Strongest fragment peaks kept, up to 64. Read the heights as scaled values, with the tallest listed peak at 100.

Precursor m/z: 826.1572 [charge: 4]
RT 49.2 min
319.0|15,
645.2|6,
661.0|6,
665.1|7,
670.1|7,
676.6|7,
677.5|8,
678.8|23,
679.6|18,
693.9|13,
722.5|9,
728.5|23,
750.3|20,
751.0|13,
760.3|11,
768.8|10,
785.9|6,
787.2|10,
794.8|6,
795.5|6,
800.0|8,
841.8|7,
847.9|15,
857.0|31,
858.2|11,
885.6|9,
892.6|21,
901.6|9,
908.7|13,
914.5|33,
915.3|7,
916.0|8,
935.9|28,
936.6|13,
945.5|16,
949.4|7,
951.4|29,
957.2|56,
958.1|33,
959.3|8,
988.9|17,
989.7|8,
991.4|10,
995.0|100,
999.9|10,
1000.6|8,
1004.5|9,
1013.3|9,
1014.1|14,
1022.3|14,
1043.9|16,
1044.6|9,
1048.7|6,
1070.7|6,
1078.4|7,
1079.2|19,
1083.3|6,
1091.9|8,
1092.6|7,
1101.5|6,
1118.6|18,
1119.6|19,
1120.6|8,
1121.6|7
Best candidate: N[+0.9840]GFIQSLKDDPSQSANVLGEAQKLN[+0.9840]DSQAPK - favoured; else N[+0.9840]GFIQSLKDDPSQSANVLGEAQ[+0.9840]KLNDSQAPK - outside chance
These differ only in where the modification sits.
Identified fragments for the first candidate: 645.2 -> y_6, 693.9 -> y_13^2, 760.3 -> y_7, 800.0 -> y_15^2, 857.0 -> y_16^2, 885.6 -> y_25^3, 892.6 -> y_17^2, 914.5 -> y_26^3, 935.9 -> y_18^2, 957.2 -> y_27^3, 995.0 -> y_28^3, 999.9 -> y_19^2, 1004.5 -> b_9, 1043.9 -> y_20^2 or y_29^3, 1101.5 -> b_10-H2O, 1119.6 -> b_10, 1120.6 -> b_10 iso1

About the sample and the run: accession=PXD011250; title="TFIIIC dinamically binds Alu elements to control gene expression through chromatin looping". The material is from Homo sapiens. Recorded for this sample: extract: chromatin immunoprecipitation, on-bead tryptic digest. Proteins were subjected to digestion with trypsin. Precursors were fragmented using CID; instrument: LTQ Orbitrap Velos. Fragment m/z values are accurate only to about 0.5.